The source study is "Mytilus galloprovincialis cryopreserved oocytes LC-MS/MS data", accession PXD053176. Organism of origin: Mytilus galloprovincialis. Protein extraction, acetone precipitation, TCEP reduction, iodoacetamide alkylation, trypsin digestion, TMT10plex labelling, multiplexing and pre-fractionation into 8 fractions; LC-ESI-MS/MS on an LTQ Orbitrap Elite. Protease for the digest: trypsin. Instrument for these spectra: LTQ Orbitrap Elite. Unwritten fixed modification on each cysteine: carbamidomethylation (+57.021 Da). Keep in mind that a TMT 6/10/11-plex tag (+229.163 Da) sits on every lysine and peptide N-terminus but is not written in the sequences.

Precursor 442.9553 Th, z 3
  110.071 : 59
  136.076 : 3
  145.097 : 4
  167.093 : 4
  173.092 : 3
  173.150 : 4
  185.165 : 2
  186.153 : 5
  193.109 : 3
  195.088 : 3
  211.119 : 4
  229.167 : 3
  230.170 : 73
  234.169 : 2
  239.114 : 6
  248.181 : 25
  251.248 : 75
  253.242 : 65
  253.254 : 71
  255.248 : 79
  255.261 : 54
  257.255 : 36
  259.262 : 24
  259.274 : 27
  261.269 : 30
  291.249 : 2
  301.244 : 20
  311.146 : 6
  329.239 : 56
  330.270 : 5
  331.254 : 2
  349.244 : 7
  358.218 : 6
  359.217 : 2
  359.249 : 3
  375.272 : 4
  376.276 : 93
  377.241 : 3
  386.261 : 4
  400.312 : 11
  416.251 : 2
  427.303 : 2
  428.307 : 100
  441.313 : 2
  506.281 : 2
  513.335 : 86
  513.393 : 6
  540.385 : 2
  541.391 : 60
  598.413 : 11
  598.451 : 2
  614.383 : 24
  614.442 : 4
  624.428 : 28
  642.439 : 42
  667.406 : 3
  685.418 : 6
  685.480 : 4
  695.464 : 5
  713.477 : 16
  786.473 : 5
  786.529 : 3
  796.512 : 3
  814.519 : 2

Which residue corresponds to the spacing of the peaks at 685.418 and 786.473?
Taking the difference yields 101.055, in agreement with threonine (T), residue mass 101.048.

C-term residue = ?
K (lysine).

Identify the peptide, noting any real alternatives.
VVLTATHK, 90%

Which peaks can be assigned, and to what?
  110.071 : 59 [immonium H]
  136.076 : 3 [unknown]
  145.097 : 4 [int. TA-CO]
  167.093 : 4 [unknown]
  173.092 : 3 [int. TA]
  173.150 : 4 [unknown]
  185.165 : 2 [unknown]
  186.153 : 5 [unknown]
  193.109 : 3 [unknown]
  195.088 : 3 [unknown]
  211.119 : 4 [int. TH-CO]
  229.167 : 3 [unknown]
  230.170 : 73 [intact tag]
  234.169 : 2 [unknown]
  239.114 : 6 [int. TH]
  248.181 : 25 [unknown]
  251.248 : 75 [unknown]
  253.242 : 65 [unknown]
  253.254 : 71 [unknown]
  255.248 : 79 [unknown]
  255.261 : 54 [unknown]
  257.255 : 36 [unknown]
  259.262 : 24 [unknown]
  259.274 : 27 [unknown]
  261.269 : 30 [unknown]
  291.249 : 2 [unknown]
  301.244 : 20 [a1]
  311.146 : 6 [unknown]
  329.239 : 56 [b1]
  330.270 : 5 [unknown]
  331.254 : 2 [unknown]
  349.244 : 7 [unknown]
  358.218 : 6 [unknown]
  359.217 : 2 [unknown]
  359.249 : 3 [y1-NH3]
  375.272 : 4 [unknown]
  376.276 : 93 [y1]
  377.241 : 3 [unknown]
  386.261 : 4 [unknown]
  400.312 : 11 [a2]
  416.251 : 2 [unknown]
  427.303 : 2 [unknown]
  428.307 : 100 [b2]
  441.313 : 2 [unknown]
  506.281 : 2 [unknown]
  513.335 : 86 [y2]
  513.393 : 6 [a3]
  540.385 : 2 [unknown]
  541.391 : 60 [b3]
  598.413 : 11 [unknown]
  598.451 : 2 [unknown]
  614.383 : 24 [y3]
  614.442 : 4 [a4]
  624.428 : 28 [b4-H2O]
  642.439 : 42 [b4]
  667.406 : 3 [y4-H2O]
  685.418 : 6 [y4]
  685.480 : 4 [a5]
  695.464 : 5 [b5-H2O]
  713.477 : 16 [b5]
  786.473 : 5 [y5]
  786.529 : 3 [a6]
  796.512 : 3 [b6-H2O]
  814.519 : 2 [b6]

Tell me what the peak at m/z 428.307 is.
The peak at m/z 428.307 is assigned to b2, which represents the first 2 residues (VV), charge 1+.

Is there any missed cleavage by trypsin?
No, none.

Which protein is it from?
Vitellogenin domain-containing protein (MGAL_10B068583, A0A8B6DJL7), residues 1878 to 1885.